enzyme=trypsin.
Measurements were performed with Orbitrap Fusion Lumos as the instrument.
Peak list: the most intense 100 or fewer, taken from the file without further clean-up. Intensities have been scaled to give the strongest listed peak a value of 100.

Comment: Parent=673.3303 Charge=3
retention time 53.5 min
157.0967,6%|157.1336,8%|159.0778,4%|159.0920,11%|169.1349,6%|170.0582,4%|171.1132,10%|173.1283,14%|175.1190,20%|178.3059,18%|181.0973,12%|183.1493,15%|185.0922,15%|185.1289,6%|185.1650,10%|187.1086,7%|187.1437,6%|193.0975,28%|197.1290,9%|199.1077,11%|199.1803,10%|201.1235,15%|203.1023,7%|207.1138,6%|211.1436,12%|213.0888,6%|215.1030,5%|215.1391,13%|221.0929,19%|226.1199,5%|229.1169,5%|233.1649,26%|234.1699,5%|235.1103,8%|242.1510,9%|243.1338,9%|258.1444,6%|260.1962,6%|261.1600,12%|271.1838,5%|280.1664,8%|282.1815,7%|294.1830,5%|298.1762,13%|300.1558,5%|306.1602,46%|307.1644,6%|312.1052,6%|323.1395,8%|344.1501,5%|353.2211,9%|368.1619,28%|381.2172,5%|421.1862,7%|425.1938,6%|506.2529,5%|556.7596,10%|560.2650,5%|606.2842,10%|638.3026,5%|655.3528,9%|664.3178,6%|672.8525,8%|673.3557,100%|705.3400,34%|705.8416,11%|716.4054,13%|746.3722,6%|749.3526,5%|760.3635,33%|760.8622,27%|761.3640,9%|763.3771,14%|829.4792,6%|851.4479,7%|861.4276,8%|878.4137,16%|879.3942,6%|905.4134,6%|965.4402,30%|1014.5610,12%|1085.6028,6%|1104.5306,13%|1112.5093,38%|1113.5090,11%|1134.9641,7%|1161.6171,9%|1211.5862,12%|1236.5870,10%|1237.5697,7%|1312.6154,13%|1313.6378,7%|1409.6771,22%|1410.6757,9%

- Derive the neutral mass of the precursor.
  Mass (neutral) 2016.969 Da, computed as (m/z − 1.00728) × 3.

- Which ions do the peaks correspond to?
  175.12 y1 +R, 306.16 y2 +M, 421.19 y3 +D, 664.32 y5 +KD, 763.38 y6 +V, 878.41 y7 +D, 965.44 y8 +S, 1112.51 y9 +F, 556.76 y9++, 1211.59 y10 +V, 606.28 y10++, 1312.62 y11 +T, 1409.68 y12 +P, 705.34 y12++, 221.09 b2 +GY, 368.16 b3 +F, 760.36 y13-H2O++, 1237.57 b11-H2O, 193.10 a2, 171.11 internal PT-CO, 173.13 internal TV-CO, 181.10 internal PT-H2O, 187.11 internal DV-CO, 199.11 internal PT, 201.12 internal TV, 207.11 internal FS-CO, 215.10 internal DV, 226.12 internal QP, 233.16 internal FI-CO, 235.11 internal FS, 242.15 internal IQ, 261.16 internal FI, 280.17 internal PTV-H2O, 298.18 internal PTV, 234.17 internal FI-CO M+1, 307.16 y2 M+1, 705.84 y12++ M+1, 760.86 y13-H2O++ M+1, 761.36 y13-H2O++ M+2, 1113.51 y9 M+1, 1410.68 y12 M+1

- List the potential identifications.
  GYFIQPTVFSDVKDDMR
Assignment confidence: almost certain

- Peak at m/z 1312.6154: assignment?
  Assignment for m/z 1312.6154: y11, i.e. the last 11 residues (TVFSDVKDDMR), charge 1+.